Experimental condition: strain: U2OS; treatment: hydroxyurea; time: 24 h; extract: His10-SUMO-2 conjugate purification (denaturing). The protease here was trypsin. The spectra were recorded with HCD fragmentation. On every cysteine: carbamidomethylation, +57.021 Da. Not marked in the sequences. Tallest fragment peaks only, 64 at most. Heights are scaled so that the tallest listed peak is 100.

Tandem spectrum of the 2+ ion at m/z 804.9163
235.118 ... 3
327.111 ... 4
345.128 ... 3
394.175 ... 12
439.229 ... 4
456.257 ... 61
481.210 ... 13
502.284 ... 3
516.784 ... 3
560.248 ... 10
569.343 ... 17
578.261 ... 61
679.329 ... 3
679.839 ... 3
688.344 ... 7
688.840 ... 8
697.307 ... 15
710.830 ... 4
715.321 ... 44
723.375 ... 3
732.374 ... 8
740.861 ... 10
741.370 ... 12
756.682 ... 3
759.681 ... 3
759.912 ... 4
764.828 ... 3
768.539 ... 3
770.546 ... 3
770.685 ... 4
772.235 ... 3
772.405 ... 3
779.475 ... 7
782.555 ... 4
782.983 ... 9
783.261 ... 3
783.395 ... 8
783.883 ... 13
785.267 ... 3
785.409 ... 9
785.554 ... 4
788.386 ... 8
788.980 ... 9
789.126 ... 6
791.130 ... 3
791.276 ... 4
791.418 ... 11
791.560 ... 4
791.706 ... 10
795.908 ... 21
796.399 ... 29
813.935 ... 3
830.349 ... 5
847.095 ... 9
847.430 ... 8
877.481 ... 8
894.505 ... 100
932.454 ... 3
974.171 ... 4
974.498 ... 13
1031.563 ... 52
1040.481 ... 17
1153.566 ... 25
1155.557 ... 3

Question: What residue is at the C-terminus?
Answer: That is lysine (K).

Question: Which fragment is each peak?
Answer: 394.175 (y3); 481.210 (y4); 578.261 (y5); 715.321 (y6); 830.349 (y7); 1040.481 (y9); 1153.566 (y10); 456.257 (b4); 569.343 (b5); 779.475 (b7); 894.505 (b8); 1031.563 (b9); 688.344 (b12²⁺); 560.248 (y5-H2O); 697.307 (y6-H2O); 439.229 (b4-NH3); 877.481 (b8-NH3); 795.908 (p-H2O²⁺); 796.399 (p-NH3²⁺); 235.118 (HP internal); 688.840 (b12²⁺ isotope)

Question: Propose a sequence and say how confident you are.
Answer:
1. RIADIPIDHPSCSK | very high

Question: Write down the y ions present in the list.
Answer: y3, y4, y5, y6, y7, y9 and y10.

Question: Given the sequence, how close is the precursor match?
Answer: From the calculated m/z, 804.9118, an error of +5.6 ppm follows.

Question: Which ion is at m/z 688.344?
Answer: Peak at m/z 688.344, assigned b12²⁺: the first 12 residues (RIADIPIDHPSC), charge 2+.